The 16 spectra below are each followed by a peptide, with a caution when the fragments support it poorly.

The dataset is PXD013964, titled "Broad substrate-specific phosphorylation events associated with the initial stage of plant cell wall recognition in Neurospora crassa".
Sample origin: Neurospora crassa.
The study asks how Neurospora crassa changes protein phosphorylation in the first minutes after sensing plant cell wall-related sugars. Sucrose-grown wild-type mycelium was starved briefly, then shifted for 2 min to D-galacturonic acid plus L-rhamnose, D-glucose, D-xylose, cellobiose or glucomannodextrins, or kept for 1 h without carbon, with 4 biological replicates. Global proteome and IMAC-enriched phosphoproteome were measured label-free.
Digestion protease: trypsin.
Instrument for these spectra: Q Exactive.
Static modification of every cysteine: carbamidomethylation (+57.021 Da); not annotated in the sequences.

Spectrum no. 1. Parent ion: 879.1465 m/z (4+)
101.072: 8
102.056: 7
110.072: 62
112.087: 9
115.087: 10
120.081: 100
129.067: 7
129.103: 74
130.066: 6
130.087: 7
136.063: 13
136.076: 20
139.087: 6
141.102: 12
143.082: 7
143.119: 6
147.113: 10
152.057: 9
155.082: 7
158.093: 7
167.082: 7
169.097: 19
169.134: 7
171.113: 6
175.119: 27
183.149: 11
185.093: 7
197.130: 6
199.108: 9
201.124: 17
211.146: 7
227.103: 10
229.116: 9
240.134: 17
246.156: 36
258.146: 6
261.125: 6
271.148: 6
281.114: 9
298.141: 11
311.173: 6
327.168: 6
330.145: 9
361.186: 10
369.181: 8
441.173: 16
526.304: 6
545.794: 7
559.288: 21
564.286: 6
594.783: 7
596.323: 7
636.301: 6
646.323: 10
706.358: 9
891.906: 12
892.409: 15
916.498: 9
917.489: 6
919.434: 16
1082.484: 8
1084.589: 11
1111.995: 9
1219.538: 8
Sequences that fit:
* RNS(+79.97)TLLATHNTPPMDPLTHDHYTGDVADDAR as its M+2 isotope (confidence 50%)
* RNST(+79.97)LLATHNTPPMDPLTHDHYTGDVADDAR as its M+2 isotope (confidence 30%)
* RNSTLLAT(+79.97)HNTPPMDPLTHDHYTGDVADDAR as its M+2 isotope (confidence 5%)
Localization is not certain.
Taxon: Neurospora crassa
Interpreted peaks (best match): y1 175.119 | y2 246.156 | y3 361.186 | y6 646.323 | y10 1082.484 | y11 1219.538 | y16(2+) 891.906 | y20(2+) 1111.995 | b2 271.148 | b10(2+) 594.783 | y1-NH3 158.093 | b8-H2O 919.434 | b10-H3PO4(2+) 545.794 | b11-H3PO4(2+) 596.323 | b11-H2O(2+) 636.301 | H immonium 110.072 | R-NH3 immonium 112.087 | Y immonium 136.076 | y16(2+)+i 892.409

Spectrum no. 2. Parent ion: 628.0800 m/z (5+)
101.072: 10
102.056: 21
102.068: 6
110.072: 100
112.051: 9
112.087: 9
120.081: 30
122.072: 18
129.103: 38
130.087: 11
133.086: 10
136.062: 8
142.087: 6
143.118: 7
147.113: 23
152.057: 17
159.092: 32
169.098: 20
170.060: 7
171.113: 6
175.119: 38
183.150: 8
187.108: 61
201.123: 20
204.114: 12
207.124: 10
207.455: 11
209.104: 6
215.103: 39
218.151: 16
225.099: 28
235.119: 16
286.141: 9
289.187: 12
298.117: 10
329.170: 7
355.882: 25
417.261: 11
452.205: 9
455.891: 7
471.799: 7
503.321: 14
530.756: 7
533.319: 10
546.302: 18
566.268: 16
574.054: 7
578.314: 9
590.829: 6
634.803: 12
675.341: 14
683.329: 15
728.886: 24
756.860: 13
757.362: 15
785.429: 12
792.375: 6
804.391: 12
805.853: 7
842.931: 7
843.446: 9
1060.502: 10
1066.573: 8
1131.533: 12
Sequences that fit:
* WQHS(+79.97)PDGM(+15.99)VHSPTLTPHAGAQEEENKR as its M+1 isotope (confidence 35%)
* WQHSPDGM(+15.99)VHS(+79.97)PTLTPHAGAQEEENKR as its M+1 isotope (confidence 30%)
* WQHSPDGM(+15.99)VHSPTLT(+79.97)PHAGAQEEENKR as its M+1 isotope (confidence 15%)
* other (confidence 20%)
Localization is not certain.
Taxon: Neurospora crassa
Interpreted peaks (best match): y1 175.119 | y3 417.261 | y4 546.302 | y5 675.341 | y6 804.391 | y9 1060.502 | y9(2+) 530.756 | y10 1131.533 | y10(2+) 566.268 | y11(2+) 634.803 | y12(2+) 683.329 | y12(3+) 455.891 | b3 452.205 | y5-H2O(2+) 329.170 | b2-NH3 298.117 | SPT internal 286.141 | Q immonium 101.072 | E immonium 102.056 | H immonium 110.072 | R-NH3 immonium 112.087 | W immonium 159.092

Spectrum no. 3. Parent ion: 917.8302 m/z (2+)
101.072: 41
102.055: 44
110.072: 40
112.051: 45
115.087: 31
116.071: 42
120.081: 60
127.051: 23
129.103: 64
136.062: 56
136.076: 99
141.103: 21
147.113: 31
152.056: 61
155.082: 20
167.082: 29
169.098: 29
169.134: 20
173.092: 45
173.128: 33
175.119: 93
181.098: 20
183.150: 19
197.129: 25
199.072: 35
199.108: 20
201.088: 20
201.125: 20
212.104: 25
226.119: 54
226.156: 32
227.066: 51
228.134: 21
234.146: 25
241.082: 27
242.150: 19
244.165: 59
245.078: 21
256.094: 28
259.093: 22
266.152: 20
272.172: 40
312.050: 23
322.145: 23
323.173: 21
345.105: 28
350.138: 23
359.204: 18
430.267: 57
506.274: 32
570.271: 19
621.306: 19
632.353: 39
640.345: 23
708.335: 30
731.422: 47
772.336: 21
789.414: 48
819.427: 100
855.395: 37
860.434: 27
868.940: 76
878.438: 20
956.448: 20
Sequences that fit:
* GSEEDSET(+79.97)FSDFTM(+15.99)R as its M+1 isotope (confidence 25%)
* GSEEDS(+79.97)ETFSDFTM(+15.99)R as its M+1 isotope (confidence 15%)
* other (confidence 60%)
Localization is not certain.
Interpreted peaks (best match): y1 175.119 | y4 570.271 | y6 772.336 | y3-CH4SO 359.204 | y4-CH4SO 506.274 | y6-CH4SO 708.335 | y7-CH4SO 855.395 | b2-H2O 127.051 | b3-H2O 256.094 | E immonium 102.055 | F immonium 120.081

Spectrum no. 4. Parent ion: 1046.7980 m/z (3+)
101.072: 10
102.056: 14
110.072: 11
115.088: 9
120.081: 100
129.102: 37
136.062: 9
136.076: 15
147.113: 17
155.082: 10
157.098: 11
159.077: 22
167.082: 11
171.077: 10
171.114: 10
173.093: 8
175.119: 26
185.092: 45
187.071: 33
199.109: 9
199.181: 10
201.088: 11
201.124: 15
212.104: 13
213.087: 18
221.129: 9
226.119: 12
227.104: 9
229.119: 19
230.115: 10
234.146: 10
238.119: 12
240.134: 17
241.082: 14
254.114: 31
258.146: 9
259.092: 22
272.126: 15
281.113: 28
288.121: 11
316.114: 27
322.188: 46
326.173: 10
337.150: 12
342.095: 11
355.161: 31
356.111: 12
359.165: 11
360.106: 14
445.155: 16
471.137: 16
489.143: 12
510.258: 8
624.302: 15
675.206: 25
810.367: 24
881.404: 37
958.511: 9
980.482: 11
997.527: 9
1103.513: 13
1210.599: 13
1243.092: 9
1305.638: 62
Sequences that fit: no peptide assigned

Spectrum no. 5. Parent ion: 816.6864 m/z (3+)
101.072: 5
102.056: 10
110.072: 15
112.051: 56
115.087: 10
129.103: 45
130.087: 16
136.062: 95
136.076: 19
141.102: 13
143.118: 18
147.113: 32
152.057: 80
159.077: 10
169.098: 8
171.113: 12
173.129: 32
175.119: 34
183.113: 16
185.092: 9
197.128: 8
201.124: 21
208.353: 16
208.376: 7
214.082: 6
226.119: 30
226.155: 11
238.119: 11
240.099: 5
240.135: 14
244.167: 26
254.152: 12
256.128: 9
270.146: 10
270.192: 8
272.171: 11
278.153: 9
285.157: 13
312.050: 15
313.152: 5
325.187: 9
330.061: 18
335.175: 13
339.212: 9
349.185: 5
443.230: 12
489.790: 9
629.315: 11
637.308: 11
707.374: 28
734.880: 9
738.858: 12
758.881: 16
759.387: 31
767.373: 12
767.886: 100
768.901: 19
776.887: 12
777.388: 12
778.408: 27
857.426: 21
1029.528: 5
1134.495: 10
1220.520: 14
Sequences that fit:
* ISGYDGSRAES(+79.97)VSS(+79.97)IAGTTVSSR as its M+1 isotope (confidence 15%)
* ISGYDGSRAES(+79.97)VS(+79.97)SIAGTTVSSR as its M+1 isotope (confidence 10%)
* ISGYDGSRAESVS(+79.97)S(+79.97)IAGTTVSSR as its M+1 isotope (confidence 10%)
* ISGYDGS(+79.97)RAESVS(+79.97)SIAGTTVSSR as its M+1 isotope (confidence 5%)
* other (confidence 60%)
Localization is not certain.
Interpreted peaks (best match): y1 175.119 | y3 349.185 | y7 707.374 | y8 778.408 | b2 201.124 | b2-H2O 183.113 | b3-H2O 240.135 | a2 173.129 | E immonium 102.056 | Y immonium 136.076

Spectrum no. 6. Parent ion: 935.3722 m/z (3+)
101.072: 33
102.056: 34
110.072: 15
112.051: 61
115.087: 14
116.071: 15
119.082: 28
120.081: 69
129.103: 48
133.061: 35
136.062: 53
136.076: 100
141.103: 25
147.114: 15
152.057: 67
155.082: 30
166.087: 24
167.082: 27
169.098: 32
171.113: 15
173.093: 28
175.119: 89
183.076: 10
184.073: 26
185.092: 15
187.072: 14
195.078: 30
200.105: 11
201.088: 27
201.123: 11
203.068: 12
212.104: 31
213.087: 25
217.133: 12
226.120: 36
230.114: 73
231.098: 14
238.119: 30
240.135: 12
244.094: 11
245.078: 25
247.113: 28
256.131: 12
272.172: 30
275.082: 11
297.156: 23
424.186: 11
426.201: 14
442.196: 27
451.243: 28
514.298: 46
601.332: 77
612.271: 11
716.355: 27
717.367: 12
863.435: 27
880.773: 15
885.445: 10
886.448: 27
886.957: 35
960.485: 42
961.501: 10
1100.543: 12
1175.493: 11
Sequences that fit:
* TQTEATSDS(+79.97)YPGTADAS(+79.97)PFDSPLER as its M+1 isotope (confidence 25%)
* TQTEATSDSYPGT(+79.97)ADAS(+79.97)PFDSPLER as its M+1 isotope (confidence 20%)
* TQTEATS(+79.97)DSYPGTADAS(+79.97)PFDSPLER as its M+1 isotope (confidence 15%)
* TQT(+79.97)EATSDSYPGTADAS(+79.97)PFDSPLER as its M+1 isotope (confidence 15%)
* other (confidence 25%)
Localization is not certain.
Interpreted peaks (best match): y1 175.119 | y4 514.298 | y5 601.332 | y6 716.355 | y7 863.435 | y8 960.485 | b2 230.114 | y10-H3PO4 1100.543 | b2-H2O 212.104 | b2-NH3 213.087 | b4-H2O 442.196 | PGT-H2O internal 238.119 | PGT internal 256.131 | Q immonium 101.072 | E immonium 102.056 | F immonium 120.081 | Y immonium 136.076

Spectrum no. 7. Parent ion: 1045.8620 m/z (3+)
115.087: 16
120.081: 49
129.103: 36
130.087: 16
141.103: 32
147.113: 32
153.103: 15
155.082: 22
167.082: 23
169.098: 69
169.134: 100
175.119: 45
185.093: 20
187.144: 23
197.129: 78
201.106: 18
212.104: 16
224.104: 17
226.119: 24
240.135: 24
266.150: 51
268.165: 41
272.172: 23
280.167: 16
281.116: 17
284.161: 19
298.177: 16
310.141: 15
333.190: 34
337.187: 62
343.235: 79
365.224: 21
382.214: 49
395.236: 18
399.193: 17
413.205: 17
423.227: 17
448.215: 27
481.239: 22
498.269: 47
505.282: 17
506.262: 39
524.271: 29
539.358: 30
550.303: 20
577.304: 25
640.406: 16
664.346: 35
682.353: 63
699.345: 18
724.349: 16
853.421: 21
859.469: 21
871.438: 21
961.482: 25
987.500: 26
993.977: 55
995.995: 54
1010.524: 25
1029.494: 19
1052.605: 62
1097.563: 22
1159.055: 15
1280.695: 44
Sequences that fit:
* SAVGS(+79.97)PFATAPAPAPAPVANPMPSVETPVPVK as its M+1 isotope (confidence 45%)
* S(+79.97)AVGSPFATAPAPAPAPVANPMPSVETPVPVK as its M+1 isotope (confidence 35%)
* SAVGSPFAT(+79.97)APAPAPAPVANPMPSVETPVPVK as its M+1 isotope (confidence 10%)
Localization is not certain.
Taxon: Neurospora crassa
Interpreted peaks (best match): y1 147.113 | y3 343.235 | y5 539.358 | y6 640.406 | y10 1052.605 | y12 1280.695 | y1-H2O 129.103 | y1-NH3 130.087 | b3-H2O 240.135 | b6-H3PO4 481.239 | b8-H3PO4 699.345 | b10-H3PO4 871.438 | PAP internal 266.150 | APV internal 268.165 | TPV-H2O internal 280.167 | PSV internal 284.161 | TPV internal 298.177 | APAP internal 337.187 | PSVE internal 413.205 | PAPAPA internal 505.282 | PAPVAN internal 550.303 | F immonium 120.081

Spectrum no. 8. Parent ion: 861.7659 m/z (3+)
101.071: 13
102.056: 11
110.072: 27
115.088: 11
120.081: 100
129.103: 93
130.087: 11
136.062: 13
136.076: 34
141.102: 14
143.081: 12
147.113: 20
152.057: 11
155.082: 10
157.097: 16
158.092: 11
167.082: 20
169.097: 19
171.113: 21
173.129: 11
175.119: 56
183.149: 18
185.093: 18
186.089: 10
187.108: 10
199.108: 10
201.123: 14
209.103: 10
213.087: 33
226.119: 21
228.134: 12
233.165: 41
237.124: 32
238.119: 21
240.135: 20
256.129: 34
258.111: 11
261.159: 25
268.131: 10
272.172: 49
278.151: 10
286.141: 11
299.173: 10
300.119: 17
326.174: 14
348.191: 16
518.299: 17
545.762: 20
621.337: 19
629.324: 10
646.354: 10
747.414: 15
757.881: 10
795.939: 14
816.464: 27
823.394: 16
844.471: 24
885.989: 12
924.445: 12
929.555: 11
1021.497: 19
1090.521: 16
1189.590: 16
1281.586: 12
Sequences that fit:
* GVEMNAIT(+79.97)PPPPSSALSPLGAAGGRR (confidence 80%)
* other (confidence 20%)
Interpreted peaks: y1 175.119 | y16(2+) 747.414 | y17(2+) 795.939 | y18(2+) 844.471 | b2 157.097 | b3 286.141 | y1-NH3 158.092 | y19-H3PO4(2+) 885.989 | b3-H2O 268.131 | a2 129.103 | AGG internal 186.089 | NAI internal 299.173 | E immonium 102.056

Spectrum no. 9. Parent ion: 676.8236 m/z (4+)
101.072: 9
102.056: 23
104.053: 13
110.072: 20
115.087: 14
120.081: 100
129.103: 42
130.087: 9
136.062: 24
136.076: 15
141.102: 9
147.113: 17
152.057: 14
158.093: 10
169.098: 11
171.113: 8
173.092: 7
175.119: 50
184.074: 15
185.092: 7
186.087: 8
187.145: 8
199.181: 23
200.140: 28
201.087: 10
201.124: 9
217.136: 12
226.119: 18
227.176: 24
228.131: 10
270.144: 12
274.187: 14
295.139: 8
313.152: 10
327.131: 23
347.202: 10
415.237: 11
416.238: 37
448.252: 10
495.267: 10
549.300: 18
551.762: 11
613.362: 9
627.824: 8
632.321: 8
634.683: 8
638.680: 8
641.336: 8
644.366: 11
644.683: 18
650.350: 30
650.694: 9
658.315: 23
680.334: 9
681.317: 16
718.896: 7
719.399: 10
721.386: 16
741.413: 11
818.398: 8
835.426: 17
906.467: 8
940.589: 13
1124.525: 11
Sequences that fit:
* S(+79.97)GRASKPSTPATGTFAEAANATTTTAR as its M+1 isotope (confidence 50%)
* SGRASKPST(+79.97)PATGTFAEAANATTTTAR as its M+1 isotope (confidence 15%)
* SGRAS(+79.97)KPSTPATGTFAEAANATTTTAR as its M+1 isotope (confidence 10%)
* SGRASKPS(+79.97)TPATGTFAEAANATTTTAR as its M+1 isotope (confidence 5%)
* other (confidence 20%)
Localization is not certain.
Interpreted peaks (best match): y1 175.119 | y3 347.202 | y4 448.252 | y5 549.300 | y6 650.350 | y7 721.386 | y8 835.426 | y9 906.467 | y1-NH3 158.093 | y8-NH3 818.398 | b11-H2O(2+) 551.762 | b14-H3PO4(2+) 641.336 | b14-H2O(2+) 681.317 | TPA internal 270.144 | E immonium 102.056 | F immonium 120.081

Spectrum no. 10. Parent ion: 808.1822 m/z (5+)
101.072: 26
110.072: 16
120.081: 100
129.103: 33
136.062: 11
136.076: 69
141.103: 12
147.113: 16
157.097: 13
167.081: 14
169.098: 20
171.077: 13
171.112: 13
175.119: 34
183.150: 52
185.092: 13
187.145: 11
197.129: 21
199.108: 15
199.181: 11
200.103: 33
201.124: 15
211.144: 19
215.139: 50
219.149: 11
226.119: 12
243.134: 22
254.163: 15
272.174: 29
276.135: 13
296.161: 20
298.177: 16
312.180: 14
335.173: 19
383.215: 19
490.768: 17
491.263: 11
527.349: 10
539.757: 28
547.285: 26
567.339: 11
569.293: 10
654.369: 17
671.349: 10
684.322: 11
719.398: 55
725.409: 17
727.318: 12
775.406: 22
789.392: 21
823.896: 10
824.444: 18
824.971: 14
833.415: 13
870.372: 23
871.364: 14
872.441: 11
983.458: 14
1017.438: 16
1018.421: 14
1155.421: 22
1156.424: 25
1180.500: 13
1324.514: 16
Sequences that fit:
* EIAQPTGDKTAAQFSVSPSTFQS(+79.97)PISSSSFM(+15.99)ASALAHR as its M+1 isotope (confidence 55%)
* EIAQPTGDKTAAQFSVS(+79.97)PSTFQSPISSSSFM(+15.99)ASALAHR as its M+1 isotope (confidence 15%)
* EIAQPTGDKT(+79.97)AAQFSVSPSTFQSPISSSSFM(+15.99)ASALAHR as its M+1 isotope (confidence 5%)
* other (confidence 25%)
Localization is not certain.
Interpreted peaks (best match): y1 175.119 | y2 312.180 | y3 383.215 | y5 567.339 | y6 654.369 | y7 725.409 | y8 872.441 | y13(2+) 684.322 | y15(2+) 789.392 | b2 243.134 | y16-H3PO4(2+) 823.896 | b3-H2O 296.161 | a2 215.139 | PIS internal 298.177 | Q immonium 101.072 | H immonium 110.072 | F immonium 120.081

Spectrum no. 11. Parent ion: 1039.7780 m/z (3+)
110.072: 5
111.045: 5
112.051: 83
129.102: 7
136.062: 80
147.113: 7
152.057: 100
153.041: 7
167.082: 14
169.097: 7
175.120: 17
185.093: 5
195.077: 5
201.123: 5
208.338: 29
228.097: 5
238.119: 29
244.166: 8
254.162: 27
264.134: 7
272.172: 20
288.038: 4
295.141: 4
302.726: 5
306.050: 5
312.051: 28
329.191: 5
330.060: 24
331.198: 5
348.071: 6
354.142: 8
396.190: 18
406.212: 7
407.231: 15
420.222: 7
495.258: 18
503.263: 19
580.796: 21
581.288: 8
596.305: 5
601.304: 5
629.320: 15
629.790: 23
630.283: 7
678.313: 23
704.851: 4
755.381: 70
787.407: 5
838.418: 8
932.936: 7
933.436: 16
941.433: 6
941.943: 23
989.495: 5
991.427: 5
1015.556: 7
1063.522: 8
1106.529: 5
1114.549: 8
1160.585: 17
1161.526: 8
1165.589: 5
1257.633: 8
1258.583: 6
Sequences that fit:
* TGS(+79.97)PAVTPGPGHNLSAAS(+79.97)PPPQT(+79.97)PGGSQGPR (confidence 35%)
* TGS(+79.97)PAVTPGPGHNLS(+79.97)AASPPPQT(+79.97)PGGSQGPR (confidence 15%)
* T(+79.97)GSPAVTPGPGHNLSAAS(+79.97)PPPQT(+79.97)PGGSQGPR (confidence 15%)
* TGSPAVT(+79.97)PGPGHNLSAAS(+79.97)PPPQT(+79.97)PGGSQGPR (confidence 10%)
* other (confidence 25%)
Localization is not certain.
Interpreted peaks (best match): y1 175.120 | y2 272.172 | y3 329.191 | y6 601.304 | y8 755.381 | y11 1161.526 | y12(2+) 629.790 | y13(2+) 678.313 | y2-H2O 254.162 | y5-NH3(2+) 264.134 | y9-H3PO4 838.418 | y11-H3PO4 1063.522 | y12-H3PO4 1160.585 | y12-H3PO4(2+) 580.796 | y13-H3PO4 1257.633 | y13-H3PO4(2+) 629.320 | b3-H3PO4 228.097 | b5-H3PO4 396.190 | b6-H3PO4 495.258 | b7-H3PO4 596.305 | H immonium 110.072

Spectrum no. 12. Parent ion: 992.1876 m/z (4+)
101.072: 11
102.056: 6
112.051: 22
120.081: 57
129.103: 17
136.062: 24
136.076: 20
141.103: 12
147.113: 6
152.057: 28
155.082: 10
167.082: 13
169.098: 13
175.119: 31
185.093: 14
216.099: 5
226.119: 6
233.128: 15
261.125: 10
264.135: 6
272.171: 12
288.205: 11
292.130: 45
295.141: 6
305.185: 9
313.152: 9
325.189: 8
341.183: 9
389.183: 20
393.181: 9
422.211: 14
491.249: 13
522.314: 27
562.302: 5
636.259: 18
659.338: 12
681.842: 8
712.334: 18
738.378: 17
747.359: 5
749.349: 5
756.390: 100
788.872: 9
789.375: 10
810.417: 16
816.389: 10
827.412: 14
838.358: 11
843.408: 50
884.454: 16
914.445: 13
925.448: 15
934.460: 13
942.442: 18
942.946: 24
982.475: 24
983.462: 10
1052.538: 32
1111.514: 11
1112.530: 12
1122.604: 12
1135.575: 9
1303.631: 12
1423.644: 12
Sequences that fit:
* QGTES(+79.97)PALATSST(+79.97)PDKPASLAAGNEPSQEGDSSNPHIR as its M+1 isotope (confidence 20%)
* QGTES(+79.97)PALATSSTPDKPAS(+79.97)LAAGNEPSQEGDSSNPHIR as its M+1 isotope (confidence 10%)
* QGTES(+79.97)PALATSS(+79.97)TPDKPASLAAGNEPSQEGDSSNPHIR as its M+1 isotope (confidence 5%)
* QGTES(+79.97)PALATS(+79.97)STPDKPASLAAGNEPSQEGDSSNPHIR as its M+1 isotope (confidence 5%)
* other (confidence 60%)
Localization is not certain.
Interpreted peaks (best match): y1 175.119 | y2 288.205 | y4 522.314 | y7 810.417 | y8 925.448 | y9 982.475 | y10 1111.514 | y13 1423.644 | y13(2+) 712.334 | b12-H3PO4 1112.530 | a1 101.072 | E immonium 102.056

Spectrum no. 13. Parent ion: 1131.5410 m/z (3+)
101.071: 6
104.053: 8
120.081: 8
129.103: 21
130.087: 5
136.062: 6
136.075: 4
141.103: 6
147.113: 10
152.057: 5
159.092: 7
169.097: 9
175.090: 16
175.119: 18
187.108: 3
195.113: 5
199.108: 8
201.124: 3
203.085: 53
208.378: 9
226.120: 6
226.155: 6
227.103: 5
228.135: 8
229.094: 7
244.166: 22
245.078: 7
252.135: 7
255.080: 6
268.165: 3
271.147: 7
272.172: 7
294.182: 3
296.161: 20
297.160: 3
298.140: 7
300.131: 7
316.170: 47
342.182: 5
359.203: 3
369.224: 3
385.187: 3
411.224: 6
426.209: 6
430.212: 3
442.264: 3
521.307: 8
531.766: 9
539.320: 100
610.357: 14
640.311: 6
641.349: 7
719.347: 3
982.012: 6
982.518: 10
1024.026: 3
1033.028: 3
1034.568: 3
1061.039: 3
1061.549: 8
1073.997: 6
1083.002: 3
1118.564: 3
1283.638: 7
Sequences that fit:
* MAILNNASGSVDASPSVSRAS(+79.97)TEEVEVAPPTPK as its M+1 isotope (confidence 25%)
* MAILNNASGSVDASPSVSRAST(+79.97)EEVEVAPPTPK as its M+1 isotope (confidence 20%)
* MAILNNASGSVDASPSVS(+79.97)RASTEEVEVAPPTPK as its M+1 isotope (confidence 20%)
* MAILNNASGSVDASPS(+79.97)VSRASTEEVEVAPPTPK as its M+1 isotope (confidence 20%)
* other (confidence 15%)
Localization is not certain.
Taxon: Neurospora crassa
Interpreted peaks (best match): y1 147.113 | y2 244.166 | y4 442.264 | y5 539.320 | y6 610.357 | b2 203.085 | b3 316.170 | y1-H2O 129.103 | y1-NH3 130.087 | y2-H2O 226.155 | y5-H2O 521.307 | y8-NH3(2+) 411.224 | y19-H3PO4(2+) 982.012 | y21-H3PO4(2+) 1061.039 | y22-H3PO4(2+) 1118.564 | y26-H3PO4(2+) 1283.638 | b6-NH3 640.311 | a2 175.090 | AP-CO internal 141.103 | AP internal 169.097 | SV internal 187.108 | PP internal 195.113 | PT internal 199.108 | LN internal 228.135 | NN internal 229.094 | VAP internal 268.165 | PPT internal 296.161 | NNA internal 300.131 | M immonium 104.053 | y19-H3PO4(2+)+i 982.518 | y21-H3PO4(2+)+i 1061.549

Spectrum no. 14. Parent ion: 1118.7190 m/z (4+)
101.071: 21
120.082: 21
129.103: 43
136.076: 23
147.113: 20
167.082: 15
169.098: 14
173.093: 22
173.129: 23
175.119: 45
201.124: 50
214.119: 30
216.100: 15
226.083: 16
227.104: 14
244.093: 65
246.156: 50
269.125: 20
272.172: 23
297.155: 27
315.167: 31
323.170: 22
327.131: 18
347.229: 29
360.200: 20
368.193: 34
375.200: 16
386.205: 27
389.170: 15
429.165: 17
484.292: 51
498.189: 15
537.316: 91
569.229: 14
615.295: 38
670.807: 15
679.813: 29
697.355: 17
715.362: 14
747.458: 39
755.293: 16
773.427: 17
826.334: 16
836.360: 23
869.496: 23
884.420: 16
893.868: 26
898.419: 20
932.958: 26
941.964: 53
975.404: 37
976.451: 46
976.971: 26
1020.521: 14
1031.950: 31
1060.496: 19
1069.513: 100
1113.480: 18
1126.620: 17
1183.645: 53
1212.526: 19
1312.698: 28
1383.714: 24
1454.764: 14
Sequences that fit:
* GGVTATDIEDQTVDQASNENTYLYDS(+79.97)EDEPDEDRLEEAR as its M+2 isotope (confidence 90%)
Elemental formula: C179H274N49O83P
Cleavages seen: 10 of 38
Taxon: Neurospora crassa
Interpreted peaks: y1 175.119 | y2 246.156 | y3 375.200 | y6 773.427 | y10(2+) 615.295 | y11(2+) 679.813 | b3 214.119 | b4 315.167 | b5 386.205 | b8 715.362 | y11-H2O(2+) 670.807 | y14-H3PO4(2+) 836.360 | y15-H3PO4(2+) 893.868 | y16-H3PO4(2+) 975.404 | y17-H3PO4(2+) 1031.950 | y18-H3PO4(2+) 1113.480 | b4-H2O 297.155 | b5-H2O 368.193 | b8-H2O 697.355 | TATD internal 389.170 | Q immonium 101.071 | Y immonium 136.076

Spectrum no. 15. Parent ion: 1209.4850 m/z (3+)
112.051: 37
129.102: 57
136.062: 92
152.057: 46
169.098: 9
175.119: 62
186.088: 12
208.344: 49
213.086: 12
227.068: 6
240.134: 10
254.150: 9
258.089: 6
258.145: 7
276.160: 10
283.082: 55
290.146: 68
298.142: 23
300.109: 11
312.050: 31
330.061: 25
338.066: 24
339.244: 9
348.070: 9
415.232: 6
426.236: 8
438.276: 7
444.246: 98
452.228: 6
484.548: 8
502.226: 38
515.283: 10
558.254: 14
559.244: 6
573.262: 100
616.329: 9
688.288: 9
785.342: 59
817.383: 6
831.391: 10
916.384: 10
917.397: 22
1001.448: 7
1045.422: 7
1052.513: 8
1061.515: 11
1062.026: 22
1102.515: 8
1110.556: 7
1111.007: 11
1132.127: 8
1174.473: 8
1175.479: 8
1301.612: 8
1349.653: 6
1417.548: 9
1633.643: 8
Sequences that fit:
* GQKEDSTATGS(+79.97)KETT(+79.97)PDVGSANEEEMPDAPDDR as its M+2 isotope (confidence 10%)
* GQKEDS(+79.97)TATGSKETT(+79.97)PDVGSANEEEMPDAPDDR as its M+2 isotope (confidence 10%)
* GQKEDSTATGSKETT(+79.97)PDVGS(+79.97)ANEEEMPDAPDDR as its M+2 isotope (confidence 10%)
* GQKEDSTAT(+79.97)GSKETT(+79.97)PDVGSANEEEMPDAPDDR as its M+2 isotope (confidence 10%)
* other (confidence 60%)
Localization is not certain.
Interpreted peaks (best match): y1 175.119 | y2 290.146 | y4 502.226 | y5 573.262 | y6 688.288 | y7 785.342 | y8 916.384 | y9 1045.422 | y10 1174.473 | y12 1417.548 | b2 186.088 | b5 558.254 | b8 817.383 | b13-H3PO4 1301.612 | y10+i 1175.479

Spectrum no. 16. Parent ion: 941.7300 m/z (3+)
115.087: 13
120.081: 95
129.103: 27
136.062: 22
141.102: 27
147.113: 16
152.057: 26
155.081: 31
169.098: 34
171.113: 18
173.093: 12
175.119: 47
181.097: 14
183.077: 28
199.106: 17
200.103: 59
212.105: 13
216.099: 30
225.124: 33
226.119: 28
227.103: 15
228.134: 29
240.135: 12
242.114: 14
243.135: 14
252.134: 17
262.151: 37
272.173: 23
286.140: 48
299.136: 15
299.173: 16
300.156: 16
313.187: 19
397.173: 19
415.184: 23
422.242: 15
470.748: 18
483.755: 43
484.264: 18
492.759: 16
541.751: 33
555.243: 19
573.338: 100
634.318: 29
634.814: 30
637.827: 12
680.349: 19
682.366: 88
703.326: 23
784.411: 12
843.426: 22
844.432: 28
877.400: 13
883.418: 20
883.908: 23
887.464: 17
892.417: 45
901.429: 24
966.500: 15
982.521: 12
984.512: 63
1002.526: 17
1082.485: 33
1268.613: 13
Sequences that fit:
* AQNTGTSTGSFGSGSFAT(+79.97)PGSTS(+79.97)PTLSR as its M+2 isotope (confidence 10%)
* AQNT(+79.97)GTSTGSFGSGSFATPGSTS(+79.97)PTLSR as its M+2 isotope (confidence 5%)
* AQNTGTS(+79.97)TGSFGSGSFATPGSTS(+79.97)PTLSR as its M+2 isotope (confidence 5%)
* AQNTGT(+79.97)STGSFGSGSFATPGSTS(+79.97)PTLSR as its M+2 isotope (confidence 5%)
* other (confidence 75%)
Localization is not certain.
Interpreted peaks (best match): y1 175.119 | y2 262.151 | y5 573.338 | y10 1082.485 | y10(2+) 541.751 | b2 200.103 | y9-H3PO4 887.464 | y10-H3PO4 984.512 | y10-H3PO4(2+) 492.759 | b2-NH3 183.077 | PGS internal 242.114 | F immonium 120.081